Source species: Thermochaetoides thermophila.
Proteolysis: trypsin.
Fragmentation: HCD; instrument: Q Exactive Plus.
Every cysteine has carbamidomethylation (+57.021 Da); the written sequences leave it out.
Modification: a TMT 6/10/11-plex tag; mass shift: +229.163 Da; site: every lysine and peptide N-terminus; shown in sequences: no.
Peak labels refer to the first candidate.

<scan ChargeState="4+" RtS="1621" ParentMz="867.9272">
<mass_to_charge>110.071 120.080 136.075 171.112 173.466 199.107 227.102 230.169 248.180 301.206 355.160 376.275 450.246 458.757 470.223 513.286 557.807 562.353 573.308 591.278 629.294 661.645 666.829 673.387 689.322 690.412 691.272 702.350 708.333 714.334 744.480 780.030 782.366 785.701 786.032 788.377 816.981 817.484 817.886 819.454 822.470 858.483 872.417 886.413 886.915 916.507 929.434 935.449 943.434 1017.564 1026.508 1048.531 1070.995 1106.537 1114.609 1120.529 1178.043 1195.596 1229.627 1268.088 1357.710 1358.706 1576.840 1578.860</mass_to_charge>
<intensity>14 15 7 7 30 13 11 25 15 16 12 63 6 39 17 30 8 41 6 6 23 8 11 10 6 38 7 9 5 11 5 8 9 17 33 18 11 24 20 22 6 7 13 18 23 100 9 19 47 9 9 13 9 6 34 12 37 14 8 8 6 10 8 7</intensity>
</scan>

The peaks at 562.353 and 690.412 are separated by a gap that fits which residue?
With a residue mass of 128.059, glutamine (Q) matches the gap of 128.059.

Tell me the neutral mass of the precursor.
Take the m/z, subtract 1.00728, multiply what remains by 4, and you get 3467.680 Da.

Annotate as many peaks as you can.
376.275 is y1, 562.353 is y2, 690.412 is y3, 819.454 is y4, 916.507 is y5, 458.757 is y5++, 1114.609 is y7, 557.807 is y7++, 1229.627 is y8, 301.206 is b1, 513.286 is b3, 788.377 is b6, 935.449 is b7, 1048.531 is b8, 1195.596 is b9, 666.829 is b10++, 702.350 is b11++, 782.366 is b12++, 817.886 is b13++, 886.413 is b14++, 591.278 is b14+++, 943.434 is b15++, 629.294 is b15+++, 661.645 is b16+++, 1070.995 is b18++, 714.334 is b18+++, 1120.529 is b19++, 1178.043 is b20++, 785.701 is b20+++, 673.387 is y3-NH3, 450.246 is y5-NH3++, 1268.088 is b22-H2O++, 171.112 is PT-CO internal, 199.107 is PT internal, 227.102 is PE internal, 355.160 is PEQ internal, 470.223 is PTGVD internal, 110.071 is imm H, 120.080 is imm F, 230.169 is tag ion, 786.032 is b20+++ isotope, 886.915 is b14++ isotope

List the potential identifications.
APN(+0.98)GSMFLFHACAHNPTGVDPTPEQWK, highly likely

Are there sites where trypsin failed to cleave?
No site was missed.